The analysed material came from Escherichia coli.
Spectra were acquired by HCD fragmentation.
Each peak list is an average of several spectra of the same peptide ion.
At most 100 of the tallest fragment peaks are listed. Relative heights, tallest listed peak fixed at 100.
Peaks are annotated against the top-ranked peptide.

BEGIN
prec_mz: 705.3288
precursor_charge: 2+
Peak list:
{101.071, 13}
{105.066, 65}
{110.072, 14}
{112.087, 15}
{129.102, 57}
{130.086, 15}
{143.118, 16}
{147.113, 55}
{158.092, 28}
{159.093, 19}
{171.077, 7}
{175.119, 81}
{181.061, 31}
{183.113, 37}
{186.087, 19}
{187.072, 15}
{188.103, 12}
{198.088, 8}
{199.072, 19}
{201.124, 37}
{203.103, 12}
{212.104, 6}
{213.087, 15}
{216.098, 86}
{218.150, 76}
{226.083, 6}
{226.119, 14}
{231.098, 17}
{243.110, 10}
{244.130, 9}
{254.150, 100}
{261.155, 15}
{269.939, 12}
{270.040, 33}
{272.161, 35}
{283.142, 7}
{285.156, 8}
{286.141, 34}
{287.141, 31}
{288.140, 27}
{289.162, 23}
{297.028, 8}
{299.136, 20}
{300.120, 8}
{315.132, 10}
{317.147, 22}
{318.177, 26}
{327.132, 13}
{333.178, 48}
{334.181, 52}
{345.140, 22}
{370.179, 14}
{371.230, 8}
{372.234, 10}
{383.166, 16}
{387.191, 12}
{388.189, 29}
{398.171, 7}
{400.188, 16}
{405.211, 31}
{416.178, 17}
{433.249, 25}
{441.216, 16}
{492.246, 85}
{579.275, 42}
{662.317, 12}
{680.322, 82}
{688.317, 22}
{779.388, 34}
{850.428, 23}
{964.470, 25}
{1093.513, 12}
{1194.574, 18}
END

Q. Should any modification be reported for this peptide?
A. No, there is none to report.

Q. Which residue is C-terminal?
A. That is lysine (K).

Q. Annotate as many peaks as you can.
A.
101.071  Imm-Q
129.102  y1-H2O
130.086  y1-NH3
147.113  y1
188.103  a2
198.088  b2-H2O
199.072  b2-NH3
216.098  b2
244.130  y2-NH3
254.150  int. AVT-H2O
261.155  y2
272.161  int. AVT
285.156  int. NAV
299.136  b3-H2O
300.120  b3-NH3
315.132  int. ENA
317.147  b3
318.177  y3
327.132  int. TEN-H2O
345.140  int. TEN
405.211  y4
416.178  int. TENA
492.246  y5
579.275  y6
662.317  y7-H2O
680.322  y7
779.388  y8
850.428  y9
964.470  y10
1093.513  y11
1194.574  y12

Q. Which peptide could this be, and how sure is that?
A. SQTENAVTSSSGNK, confident, 99%

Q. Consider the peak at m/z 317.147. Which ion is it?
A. m/z 317.147, ion b3, the first 3 residues (SQT), charge 1+.

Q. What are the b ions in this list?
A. b2 and b3.

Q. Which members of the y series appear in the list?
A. y1, y2, y3, y4, y5, y6, y7, y8, y9, y10, y11 and y12.

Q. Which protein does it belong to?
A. Replication regulatory protein RepA2 (repA2, P13959), residues 2 to 15.